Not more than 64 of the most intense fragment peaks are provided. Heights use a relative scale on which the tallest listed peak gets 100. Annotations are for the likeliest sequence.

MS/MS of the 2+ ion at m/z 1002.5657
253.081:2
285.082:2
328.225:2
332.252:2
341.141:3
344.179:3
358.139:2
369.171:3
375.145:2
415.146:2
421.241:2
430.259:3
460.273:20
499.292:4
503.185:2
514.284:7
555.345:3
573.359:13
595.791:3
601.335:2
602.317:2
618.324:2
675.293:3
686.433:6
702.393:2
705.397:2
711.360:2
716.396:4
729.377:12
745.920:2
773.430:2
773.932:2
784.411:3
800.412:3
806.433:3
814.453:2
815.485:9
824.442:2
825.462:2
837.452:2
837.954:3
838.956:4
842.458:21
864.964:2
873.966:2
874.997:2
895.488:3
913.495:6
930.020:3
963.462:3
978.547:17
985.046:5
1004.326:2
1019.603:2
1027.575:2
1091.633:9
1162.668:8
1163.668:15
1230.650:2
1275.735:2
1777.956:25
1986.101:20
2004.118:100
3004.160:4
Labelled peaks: 460.273 y4, 573.359 y5 +L, 686.433 y6 +I, 815.485 y7 +E, 978.547 y8 +Y, 1091.633 y9 +L, 1162.668 y10 +A, 745.920 y13^2 +SQL, 838.956 y15^2 +EG, 1777.956 y16 +T, 328.225 b3 +ILT, 514.284 b5 +EG, 729.377 b7 +SQ, 842.458 b8 +L, 913.495 b9 +A, 555.345 y5-18, 711.360 b7-18, 824.442 b8-18, 895.488 b9-18, 2004.118 precursor, 344.179 int. LTE
Ranked matches:
  ILTEGSQLALYEILEAIK [near certain]
Calculated monoisotopic mass: 2003.1191 Da; Protein: Kininogen-1-like (LOC113065197, A0A6P6M6M8); Order not fixed by the main ion series: E4-G5, S6-Q7, E15-K18

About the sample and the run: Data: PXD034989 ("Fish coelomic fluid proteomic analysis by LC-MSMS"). Digestion was done with trypsin. Data were collected on timsTOF Pro.